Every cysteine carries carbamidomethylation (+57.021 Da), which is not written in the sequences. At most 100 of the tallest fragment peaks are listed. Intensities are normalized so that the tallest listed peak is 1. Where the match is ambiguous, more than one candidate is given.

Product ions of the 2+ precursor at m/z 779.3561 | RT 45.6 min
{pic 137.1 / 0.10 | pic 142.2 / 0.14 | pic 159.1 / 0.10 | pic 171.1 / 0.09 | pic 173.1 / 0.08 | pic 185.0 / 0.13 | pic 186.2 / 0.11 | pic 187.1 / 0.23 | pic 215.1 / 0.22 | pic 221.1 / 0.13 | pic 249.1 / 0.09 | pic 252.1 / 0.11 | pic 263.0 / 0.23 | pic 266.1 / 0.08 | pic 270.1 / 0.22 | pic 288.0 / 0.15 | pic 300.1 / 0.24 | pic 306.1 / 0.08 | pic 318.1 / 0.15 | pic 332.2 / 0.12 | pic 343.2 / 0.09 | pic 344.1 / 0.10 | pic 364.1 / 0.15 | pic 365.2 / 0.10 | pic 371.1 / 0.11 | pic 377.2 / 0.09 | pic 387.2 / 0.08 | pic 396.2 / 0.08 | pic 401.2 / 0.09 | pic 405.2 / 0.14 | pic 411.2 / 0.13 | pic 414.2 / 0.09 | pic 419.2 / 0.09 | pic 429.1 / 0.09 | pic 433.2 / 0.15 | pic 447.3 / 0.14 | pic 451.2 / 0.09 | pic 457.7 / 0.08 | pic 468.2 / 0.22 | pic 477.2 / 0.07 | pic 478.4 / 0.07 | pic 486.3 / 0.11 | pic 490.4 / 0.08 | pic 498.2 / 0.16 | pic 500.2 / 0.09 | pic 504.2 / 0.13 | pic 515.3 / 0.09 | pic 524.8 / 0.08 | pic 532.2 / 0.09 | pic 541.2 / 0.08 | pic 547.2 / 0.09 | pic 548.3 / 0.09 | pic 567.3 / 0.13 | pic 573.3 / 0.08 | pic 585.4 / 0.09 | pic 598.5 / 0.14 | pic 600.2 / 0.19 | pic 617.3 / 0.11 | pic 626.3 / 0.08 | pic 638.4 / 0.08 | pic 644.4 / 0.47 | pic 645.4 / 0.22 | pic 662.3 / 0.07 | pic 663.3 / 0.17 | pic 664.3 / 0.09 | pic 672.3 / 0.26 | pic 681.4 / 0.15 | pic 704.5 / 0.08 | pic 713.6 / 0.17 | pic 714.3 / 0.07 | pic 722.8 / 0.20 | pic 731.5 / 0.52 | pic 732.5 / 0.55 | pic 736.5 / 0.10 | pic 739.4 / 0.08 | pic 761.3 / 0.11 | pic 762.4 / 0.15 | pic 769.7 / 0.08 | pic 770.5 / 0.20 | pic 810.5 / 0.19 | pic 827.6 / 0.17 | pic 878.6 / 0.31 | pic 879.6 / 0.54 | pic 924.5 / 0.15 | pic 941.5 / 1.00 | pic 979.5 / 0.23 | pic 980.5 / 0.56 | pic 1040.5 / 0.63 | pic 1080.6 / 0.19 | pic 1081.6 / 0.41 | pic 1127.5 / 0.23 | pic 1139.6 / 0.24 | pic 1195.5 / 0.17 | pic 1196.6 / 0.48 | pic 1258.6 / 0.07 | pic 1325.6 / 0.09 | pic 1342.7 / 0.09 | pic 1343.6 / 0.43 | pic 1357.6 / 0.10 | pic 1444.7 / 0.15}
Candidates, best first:
* LGEMWNNLNDSEK[+8.0142] (confidence 0.99)
Explained intensity: 23%
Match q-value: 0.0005
Protein match: High mobility group protein B3 (HMGB3, O15347)
Protein positions: 127-139
Taxon: Homo sapiens
Stretches of unproven order: N7-L8, S11-K13
Fragment ions:
137.1: y1-H2O
159.1: imm W
171.1: b2
266.1: y2-H2O
300.1: b3
371.1: y3
468.2: y4-H2O
486.3: y4
600.2: y5
617.3: b5
714.3: b6-NH3
722.8: y12^2
731.5: b6
770.5: precursor-H2O^2
827.6: y7
941.5: y8
1127.5: y9
1258.6: y10
1444.7: y12

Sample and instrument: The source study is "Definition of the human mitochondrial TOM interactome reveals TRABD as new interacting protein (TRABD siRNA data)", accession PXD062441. Sample origin: Homo sapiens. The digesting enzyme was trypsin. MS/MS on Orbitrap Ascend, fragmentation by HCD. Expect fragment mass errors of up to 0.5 m/z.